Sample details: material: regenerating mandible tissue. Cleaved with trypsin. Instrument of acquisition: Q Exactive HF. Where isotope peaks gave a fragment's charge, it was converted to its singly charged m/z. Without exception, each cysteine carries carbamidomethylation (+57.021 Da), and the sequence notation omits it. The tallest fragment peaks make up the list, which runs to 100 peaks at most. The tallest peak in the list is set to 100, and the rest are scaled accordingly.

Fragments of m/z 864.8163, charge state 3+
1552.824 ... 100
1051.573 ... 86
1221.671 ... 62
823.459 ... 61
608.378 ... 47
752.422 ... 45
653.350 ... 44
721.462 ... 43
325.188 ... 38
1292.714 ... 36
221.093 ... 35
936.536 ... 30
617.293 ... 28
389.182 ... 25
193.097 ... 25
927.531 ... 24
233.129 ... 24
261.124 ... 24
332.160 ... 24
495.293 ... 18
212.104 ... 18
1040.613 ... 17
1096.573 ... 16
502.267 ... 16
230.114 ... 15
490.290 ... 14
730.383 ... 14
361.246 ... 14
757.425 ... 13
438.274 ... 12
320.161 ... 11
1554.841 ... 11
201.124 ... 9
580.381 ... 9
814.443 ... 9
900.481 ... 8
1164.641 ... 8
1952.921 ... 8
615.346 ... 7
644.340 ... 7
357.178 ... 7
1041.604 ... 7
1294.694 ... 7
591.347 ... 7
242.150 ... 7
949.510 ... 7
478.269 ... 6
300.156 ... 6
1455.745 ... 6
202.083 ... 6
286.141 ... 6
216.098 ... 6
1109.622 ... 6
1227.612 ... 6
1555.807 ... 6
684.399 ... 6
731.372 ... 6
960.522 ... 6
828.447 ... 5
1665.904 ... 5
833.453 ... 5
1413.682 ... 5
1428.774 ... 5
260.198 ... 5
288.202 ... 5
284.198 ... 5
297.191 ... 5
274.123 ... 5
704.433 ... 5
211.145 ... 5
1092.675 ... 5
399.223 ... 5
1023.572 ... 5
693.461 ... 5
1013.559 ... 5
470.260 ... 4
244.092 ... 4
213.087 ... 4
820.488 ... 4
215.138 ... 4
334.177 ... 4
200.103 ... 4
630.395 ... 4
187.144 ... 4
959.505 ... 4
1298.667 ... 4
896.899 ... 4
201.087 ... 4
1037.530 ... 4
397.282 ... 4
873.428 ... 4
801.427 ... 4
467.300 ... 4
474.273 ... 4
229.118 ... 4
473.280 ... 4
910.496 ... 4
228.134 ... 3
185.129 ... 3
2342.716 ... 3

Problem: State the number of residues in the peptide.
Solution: 24 residues.

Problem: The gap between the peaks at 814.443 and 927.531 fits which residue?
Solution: With a residue mass of 113.084, leucine or isoleucine (L/I) matches the gap of 113.088.

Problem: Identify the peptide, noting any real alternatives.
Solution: GYVPNILGIIPYAGIDLAVYETLK (0.99)

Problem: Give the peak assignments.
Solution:
  1552.824 y14
  1051.573 y9
  1221.671 y11
  823.459 y7
  608.378 internal-PNILGI
  752.422 y6
  653.350 y5
  325.188 internal-PNI
  1292.714 y12
  221.093 b2
  936.536 y8
  617.293 internal-PYAGID
  389.182 internal-PYAG
  193.097 a2
  927.531 b9
  233.129 internal-PY-28
  261.124 internal-PY
  332.160 internal-PYA
  495.293 internal-PNILG
  212.104 internal-PN
  1040.613 b10
  502.267 internal-PYAGI
  490.290 y4
  361.246 y3
  757.425 b7
  438.274 internal-PNIL
  320.161 b3
  201.124 internal-ID-28
  814.443 b8
  1164.641 y10
  644.340 b6
  357.178 internal-AGID
  242.150 internal-AGI
  300.156 internal-DLA
  1455.745 y13
  286.141 internal-GID
  1665.904 y15
  833.453 y15^2
  1428.774 b14
  260.198 y2
  284.198 internal-ILG
  211.145 internal-IP
  399.223 internal-GIDL
  1023.572 b10-17
  215.138 internal-TL
  334.177 internal-AVY
  187.144 internal-TL-28
  397.282 internal-ILGI
  229.118 internal-ID
  910.496 b9-17
  228.134 internal-NI
  185.129 internal-LA

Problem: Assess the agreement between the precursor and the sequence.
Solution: theoretical_mz=864.8156; error=+0.8 ppm.